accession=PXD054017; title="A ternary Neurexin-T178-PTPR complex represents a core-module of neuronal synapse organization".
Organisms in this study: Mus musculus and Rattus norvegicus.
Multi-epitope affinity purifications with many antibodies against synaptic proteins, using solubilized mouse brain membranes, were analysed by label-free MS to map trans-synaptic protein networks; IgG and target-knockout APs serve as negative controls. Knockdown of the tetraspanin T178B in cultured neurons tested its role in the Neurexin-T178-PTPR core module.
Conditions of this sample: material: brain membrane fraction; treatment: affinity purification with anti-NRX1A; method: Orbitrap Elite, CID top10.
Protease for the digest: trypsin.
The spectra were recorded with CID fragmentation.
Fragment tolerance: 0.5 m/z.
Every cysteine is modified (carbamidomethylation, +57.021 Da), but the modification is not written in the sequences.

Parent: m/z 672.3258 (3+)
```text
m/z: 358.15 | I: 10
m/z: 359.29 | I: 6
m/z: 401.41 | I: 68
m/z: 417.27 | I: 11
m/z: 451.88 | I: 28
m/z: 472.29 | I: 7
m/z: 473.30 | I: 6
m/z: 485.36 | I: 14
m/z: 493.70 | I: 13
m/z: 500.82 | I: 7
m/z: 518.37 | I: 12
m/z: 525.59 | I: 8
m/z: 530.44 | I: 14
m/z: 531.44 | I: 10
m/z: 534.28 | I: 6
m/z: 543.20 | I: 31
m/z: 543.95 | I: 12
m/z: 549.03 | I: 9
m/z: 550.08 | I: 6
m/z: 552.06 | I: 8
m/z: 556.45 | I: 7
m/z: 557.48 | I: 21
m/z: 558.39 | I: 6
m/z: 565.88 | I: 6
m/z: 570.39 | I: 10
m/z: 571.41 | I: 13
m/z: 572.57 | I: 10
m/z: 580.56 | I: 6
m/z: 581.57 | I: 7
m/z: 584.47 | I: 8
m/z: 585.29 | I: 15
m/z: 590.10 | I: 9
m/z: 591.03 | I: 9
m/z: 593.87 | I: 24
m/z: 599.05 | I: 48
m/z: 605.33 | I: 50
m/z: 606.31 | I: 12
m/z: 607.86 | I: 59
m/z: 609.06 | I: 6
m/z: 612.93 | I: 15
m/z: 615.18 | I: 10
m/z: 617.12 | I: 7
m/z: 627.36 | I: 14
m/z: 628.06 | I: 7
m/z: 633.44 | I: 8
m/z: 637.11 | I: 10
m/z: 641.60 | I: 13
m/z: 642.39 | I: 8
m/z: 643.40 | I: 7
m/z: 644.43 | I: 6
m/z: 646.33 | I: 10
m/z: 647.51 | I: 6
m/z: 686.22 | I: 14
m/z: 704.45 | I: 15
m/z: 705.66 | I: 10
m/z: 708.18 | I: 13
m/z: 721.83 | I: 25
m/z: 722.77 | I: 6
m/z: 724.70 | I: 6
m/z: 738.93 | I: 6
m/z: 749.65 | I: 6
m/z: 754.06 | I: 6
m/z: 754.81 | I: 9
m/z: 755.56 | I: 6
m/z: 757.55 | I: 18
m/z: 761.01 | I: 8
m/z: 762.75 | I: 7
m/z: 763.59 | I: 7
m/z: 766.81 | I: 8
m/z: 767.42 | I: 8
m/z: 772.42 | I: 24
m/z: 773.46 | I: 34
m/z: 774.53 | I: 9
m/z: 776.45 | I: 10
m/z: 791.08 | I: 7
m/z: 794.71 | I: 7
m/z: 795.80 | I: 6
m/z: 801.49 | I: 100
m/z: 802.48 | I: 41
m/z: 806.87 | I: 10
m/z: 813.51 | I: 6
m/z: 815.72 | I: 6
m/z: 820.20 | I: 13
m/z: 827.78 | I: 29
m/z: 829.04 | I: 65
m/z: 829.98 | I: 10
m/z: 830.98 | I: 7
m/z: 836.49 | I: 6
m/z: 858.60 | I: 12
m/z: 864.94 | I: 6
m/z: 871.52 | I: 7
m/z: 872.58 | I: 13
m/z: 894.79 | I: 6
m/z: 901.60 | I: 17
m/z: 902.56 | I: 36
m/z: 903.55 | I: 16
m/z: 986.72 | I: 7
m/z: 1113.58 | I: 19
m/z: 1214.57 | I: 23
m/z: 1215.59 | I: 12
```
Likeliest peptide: DGWNQN[Deamidated]HFITPVSTLER
Confidence: 0.60
Not ruled out: DGWNQ[Deamidated]NHFITPVSTLER (prob. 0.20); DGWN[Deamidated]QNHFITPVSTLER (prob. 0.10)
The doubt is over which residue is modified.
Neutral mass: 2013.956 Da
What each peak is under the best match: {"y3": 417.27, "y4": 518.37, "y5": 605.33, "y6": 704.45, "y7": 801.49, "y7²⁺": 401.41, "y8": 902.56, "y8²⁺": 451.88, "y12²⁺": 708.18, "y14²⁺": 829.04, "b8²⁺": 500.82, "b9": 1113.58, "b9²⁺": 557.48, "b10": 1214.57, "b10²⁺": 607.86, "b10-H2O²⁺": 599.05, "y5 iso1": 606.31, "y7 iso1": 802.48, "y8 iso1": 903.55, "b10 iso1": 1215.59}